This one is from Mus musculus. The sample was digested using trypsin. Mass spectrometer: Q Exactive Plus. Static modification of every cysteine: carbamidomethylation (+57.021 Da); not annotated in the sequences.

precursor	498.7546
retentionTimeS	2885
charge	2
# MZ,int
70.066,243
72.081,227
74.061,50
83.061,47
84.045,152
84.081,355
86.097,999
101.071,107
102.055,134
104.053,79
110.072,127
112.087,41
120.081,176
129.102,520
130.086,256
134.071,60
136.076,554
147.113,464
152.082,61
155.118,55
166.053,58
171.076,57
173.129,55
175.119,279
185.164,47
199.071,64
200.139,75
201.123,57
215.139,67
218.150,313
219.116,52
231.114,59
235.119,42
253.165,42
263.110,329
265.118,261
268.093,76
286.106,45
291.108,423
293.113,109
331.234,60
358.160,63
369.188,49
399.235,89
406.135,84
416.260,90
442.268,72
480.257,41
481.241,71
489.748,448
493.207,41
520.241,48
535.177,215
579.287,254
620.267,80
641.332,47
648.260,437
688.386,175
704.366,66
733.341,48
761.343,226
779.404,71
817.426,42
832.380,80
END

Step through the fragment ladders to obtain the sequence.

A precursor at m/z 498.7546 with charge 2+ means a neutral mass of 995.495 Da.

The y series is read from the C-terminus and starts from water plus a proton (19.018):
y1 147.113: +128.095 = K
y2 218.150: +71.037 = A
y3 331.234: +113.084 = L/I
y? 688.386: +357.152 = a stretch of undetermined residues
y? 817.426: +129.040 = E
From the end of the y ladder to the whole peptide (MH+): 179.08 = H with the terminal +42.01

These singly charged ions give only part of the sequence: [Acetyl]-HE<gap 357.152>LAK. Leu and Ile weigh the same, so both are written L.

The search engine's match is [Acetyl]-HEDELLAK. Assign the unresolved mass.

- DEL: calculated 357.154, observed 357.152
Its calculated mass is 995.492 Da, and the precursor gives 995.495.

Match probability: 90%
Interpreted peaks:
147.113 y1
218.150 y2
331.234 y3
688.386 y6
817.426 y7
129.102 y1-H2O
130.086 y1-NH3
200.139 y2-H2O
201.123 y2-NH3
291.108 b2-H2O
406.135 b3-H2O
535.177 b4-H2O
268.093 b4-H2O^2+
648.260 b5-H2O
761.343 b6-H2O
832.380 b7-H2O
152.082 a1
489.748 p-H2O^2+
358.160 int DEL
84.045 Imm-E-H2O
84.081 Imm-K-NH3
86.097 Imm-L/I
102.055 Imm-E
110.072 Imm-H